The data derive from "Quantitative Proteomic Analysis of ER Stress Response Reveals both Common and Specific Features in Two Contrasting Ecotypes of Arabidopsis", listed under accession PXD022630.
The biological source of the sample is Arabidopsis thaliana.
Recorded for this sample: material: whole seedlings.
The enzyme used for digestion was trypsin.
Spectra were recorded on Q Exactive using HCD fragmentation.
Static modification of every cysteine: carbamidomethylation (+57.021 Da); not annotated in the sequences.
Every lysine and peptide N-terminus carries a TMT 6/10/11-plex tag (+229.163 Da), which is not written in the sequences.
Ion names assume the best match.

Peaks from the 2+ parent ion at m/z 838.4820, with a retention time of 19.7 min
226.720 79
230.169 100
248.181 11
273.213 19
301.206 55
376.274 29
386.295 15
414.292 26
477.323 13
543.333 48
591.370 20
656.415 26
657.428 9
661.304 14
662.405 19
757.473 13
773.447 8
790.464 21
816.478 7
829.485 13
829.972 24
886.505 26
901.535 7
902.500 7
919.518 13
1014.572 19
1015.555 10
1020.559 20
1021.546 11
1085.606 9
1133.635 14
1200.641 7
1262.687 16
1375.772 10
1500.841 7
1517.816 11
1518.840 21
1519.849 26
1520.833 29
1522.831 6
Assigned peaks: 230.169 -> tag ion; 273.213 -> a1; 301.206 -> b1; 376.274 -> y1; 386.295 -> a2; 414.292 -> b2; 477.323 -> y2; 543.333 -> b3; 591.370 -> y3; 656.415 -> b4; 657.428 -> b4 isotope; 662.405 -> y4; 757.473 -> b5; 773.447 -> y5-NH3; 790.464 -> y5; 829.485 -> prec-H2O²⁺; 829.972 -> prec-NH3²⁺; 886.505 -> b6; 902.500 -> y6-NH3; 919.518 -> y6; 1014.572 -> b7; 1020.559 -> y7; 1021.546 -> y7 isotope; 1085.606 -> b8; 1133.635 -> y8; 1262.687 -> y9; 1375.772 -> y10
Match: AIELTEQANTK
Reliability: 99%
Bonds covered: 10 of 10
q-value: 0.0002
From protein: Small ribosomal subunit protein uS3c (rps3, P56798)
Protein positions: 148-158
Observed mass: 1674.949 Da